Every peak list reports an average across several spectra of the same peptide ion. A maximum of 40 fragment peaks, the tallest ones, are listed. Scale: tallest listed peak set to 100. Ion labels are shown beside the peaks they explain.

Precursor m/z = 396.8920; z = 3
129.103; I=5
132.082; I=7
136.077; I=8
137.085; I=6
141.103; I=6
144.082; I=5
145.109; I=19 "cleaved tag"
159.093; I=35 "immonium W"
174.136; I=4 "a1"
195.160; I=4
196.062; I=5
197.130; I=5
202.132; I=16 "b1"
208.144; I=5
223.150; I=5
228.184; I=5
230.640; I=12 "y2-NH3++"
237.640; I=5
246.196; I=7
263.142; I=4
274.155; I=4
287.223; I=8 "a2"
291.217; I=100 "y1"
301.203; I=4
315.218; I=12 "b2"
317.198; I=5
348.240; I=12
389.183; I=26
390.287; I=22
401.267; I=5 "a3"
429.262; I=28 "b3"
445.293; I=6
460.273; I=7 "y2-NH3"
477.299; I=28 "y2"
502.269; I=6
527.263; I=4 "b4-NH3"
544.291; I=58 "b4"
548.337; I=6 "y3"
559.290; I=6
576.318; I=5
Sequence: [iTRAQ4plex]-GLNDPAWK[iTRAQ4plex], probability 99%
Modifications: an iTRAQ 4-plex tag on the N-terminus and an iTRAQ 4-plex tag on K8
Formula: C49[13C]6H85N13[15N]2O14
Calculated mass: 1187.6542 Da
Share of listed intensity explained: 66%
Backbone bonds with an ion: 7 of 7
Protein's organism: Plasmodium falciparum

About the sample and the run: The sample analysed here came from Plasmodium falciparum. Note that fragmentation was by HCD.